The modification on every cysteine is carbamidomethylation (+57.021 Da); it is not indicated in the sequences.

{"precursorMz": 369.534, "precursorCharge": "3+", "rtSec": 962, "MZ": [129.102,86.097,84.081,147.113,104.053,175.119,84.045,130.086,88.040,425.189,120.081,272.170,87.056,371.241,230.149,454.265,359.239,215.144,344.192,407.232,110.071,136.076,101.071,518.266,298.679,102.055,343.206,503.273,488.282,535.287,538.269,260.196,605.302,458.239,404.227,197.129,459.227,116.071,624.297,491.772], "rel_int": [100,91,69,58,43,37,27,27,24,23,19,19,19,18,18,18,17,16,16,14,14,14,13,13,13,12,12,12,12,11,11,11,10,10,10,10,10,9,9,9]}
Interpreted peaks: y1 +K = 147.113, y2 +L = 260.196, y3 +M(ox) = 407.232, y4 +Q = 535.287, y8^2 = 503.273, b2 +TK = 230.149, b3 +N = 344.192, y1-H2O = 129.102, y1-NH3 = 130.086, y4-NH3 = 518.266, Q-NH3 immonium = 84.045, K-NH3 immonium = 84.081, L/I immonium = 86.097, N immonium = 87.056, D immonium = 88.040, Q immonium = 101.071, M immonium = 104.053
Proposed peptide: TKNLDQM(ox)LK
Confidence: near certain
Formula: C46H83N13O16S
Calculated mass: 1105.5801 Da
Bonds covered: 7 of 8
Precursor neutral mass: 1105.580 Da
Order not shown by the fragments: L4-D5

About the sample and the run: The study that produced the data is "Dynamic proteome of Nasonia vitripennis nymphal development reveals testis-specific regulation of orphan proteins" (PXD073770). Sample origin: Nasonia vitripennis. Digestion enzyme: trypsin. The spectra were recorded on Q Exactive HF.